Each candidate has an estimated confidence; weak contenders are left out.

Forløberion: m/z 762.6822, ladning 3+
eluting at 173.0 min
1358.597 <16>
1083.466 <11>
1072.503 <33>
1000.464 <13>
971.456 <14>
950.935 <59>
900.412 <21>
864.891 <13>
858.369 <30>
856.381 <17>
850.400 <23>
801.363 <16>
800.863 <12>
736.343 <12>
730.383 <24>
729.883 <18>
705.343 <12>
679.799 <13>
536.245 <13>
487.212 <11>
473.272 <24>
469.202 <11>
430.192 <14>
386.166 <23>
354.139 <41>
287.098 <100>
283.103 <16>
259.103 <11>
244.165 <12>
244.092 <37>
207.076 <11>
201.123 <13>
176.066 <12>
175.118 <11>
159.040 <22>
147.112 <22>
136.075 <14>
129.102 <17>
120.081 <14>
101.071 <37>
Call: [Carbamyl]-DQVTAQEIFQDNHEDGPTAK (high, 99%)
Modified residues: carbamylation on the N-terminus
Molecular formula: C95H144N28O38
Cleavages seen: 11 of 19
Neutral mass: 2285.025 Da
Residues the ladder does not order: F9-Q10, D11-D15, G16-A19
Assigned peaks: 147.112 [y1]; 473.272 [y5]; 1083.466 [y10]; 1358.597 [y12]; 679.799 [y12(2+)]; 736.343 [y13(2+)]; 800.863 [y14(2+)]; 864.891 [y15(2+)]; 900.412 [y16(2+)]; 950.935 [y17(2+)]; 1000.464 [y18(2+)]; 159.040 [b1]; 287.098 [b2]; 386.166 [b3]; 487.212 [b4]; 129.102 [y1-H2O]; 201.123 [y2-NH3]; 856.381 [y15-NH3(2+)]; 469.202 [b4-H2O]; 259.103 [a2]; 244.092 [internal-QD]; 430.192 [internal-TAQE]; 101.071 [Imm-Q]; 120.081 [Imm-F]; 801.363 [y14(2+) 13C]

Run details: Taxon: Homo sapiens. The sample: material: primary fallopian tube epithelial cells. Enzyme used for proteolysis: trypsin. Acquired with HCD fragmentation.